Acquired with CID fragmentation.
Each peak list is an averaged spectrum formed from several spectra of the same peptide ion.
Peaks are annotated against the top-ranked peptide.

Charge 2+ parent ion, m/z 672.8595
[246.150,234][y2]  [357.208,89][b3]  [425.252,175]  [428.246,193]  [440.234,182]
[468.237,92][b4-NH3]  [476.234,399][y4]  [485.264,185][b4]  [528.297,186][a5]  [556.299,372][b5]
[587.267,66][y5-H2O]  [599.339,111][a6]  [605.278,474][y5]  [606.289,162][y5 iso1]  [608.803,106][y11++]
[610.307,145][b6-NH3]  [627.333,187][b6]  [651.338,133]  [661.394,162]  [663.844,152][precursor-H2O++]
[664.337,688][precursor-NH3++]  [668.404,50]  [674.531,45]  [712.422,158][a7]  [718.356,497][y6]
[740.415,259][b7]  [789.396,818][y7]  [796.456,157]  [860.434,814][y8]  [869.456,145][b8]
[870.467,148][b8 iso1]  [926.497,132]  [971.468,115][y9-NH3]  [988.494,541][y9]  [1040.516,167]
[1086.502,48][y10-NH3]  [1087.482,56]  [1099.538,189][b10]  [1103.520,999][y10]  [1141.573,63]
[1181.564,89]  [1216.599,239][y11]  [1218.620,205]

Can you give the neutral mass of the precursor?
That works out to 1343.704 Da: (m/z − 1.00728) × 2.

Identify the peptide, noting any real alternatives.
KLDQAALETEAR (99%)

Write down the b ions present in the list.
b3, b4, b5, b6, b7, b8 and b10.